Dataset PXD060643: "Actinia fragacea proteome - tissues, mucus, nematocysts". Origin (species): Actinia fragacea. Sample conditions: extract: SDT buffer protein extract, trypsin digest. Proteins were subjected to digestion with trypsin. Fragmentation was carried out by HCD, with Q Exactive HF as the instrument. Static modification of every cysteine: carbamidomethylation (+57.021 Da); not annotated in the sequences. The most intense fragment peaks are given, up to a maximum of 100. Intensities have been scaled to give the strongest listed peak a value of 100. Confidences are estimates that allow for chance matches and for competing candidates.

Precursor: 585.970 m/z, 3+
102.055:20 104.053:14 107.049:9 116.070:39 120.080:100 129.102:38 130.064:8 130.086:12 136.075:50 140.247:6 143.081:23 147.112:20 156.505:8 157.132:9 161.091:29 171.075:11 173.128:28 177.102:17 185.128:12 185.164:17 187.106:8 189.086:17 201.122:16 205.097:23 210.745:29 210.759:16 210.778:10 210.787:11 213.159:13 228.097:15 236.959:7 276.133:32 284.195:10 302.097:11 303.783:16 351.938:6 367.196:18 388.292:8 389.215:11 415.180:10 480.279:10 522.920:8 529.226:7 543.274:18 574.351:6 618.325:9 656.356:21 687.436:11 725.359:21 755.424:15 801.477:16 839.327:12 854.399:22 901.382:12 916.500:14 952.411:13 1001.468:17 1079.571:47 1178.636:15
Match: IKDGELVFENMLGYK, probability 0.99
Theoretical neutral mass: 1754.8913 Da; Matched intensity: 40%; Neutral mass: 1754.888 Da; Termini: one end was not made by the enzyme; Order not fixed by the main ion series: I1-E5, N10-M11, G13-Y14
Assigned peaks: 147.112 y1, 367.196 y3, 480.279 y4, 725.359 y6, 854.399 y7, 1001.468 y8, 543.274 b5, 656.356 b6, 755.424 b7, 129.102 y1-H2O, 130.086 y1-NH3, 302.097 internal-DGE, 415.180 internal-DGEL, 102.055 E immonium, 104.053 M immonium, 120.080 F immonium, 136.075 Y immonium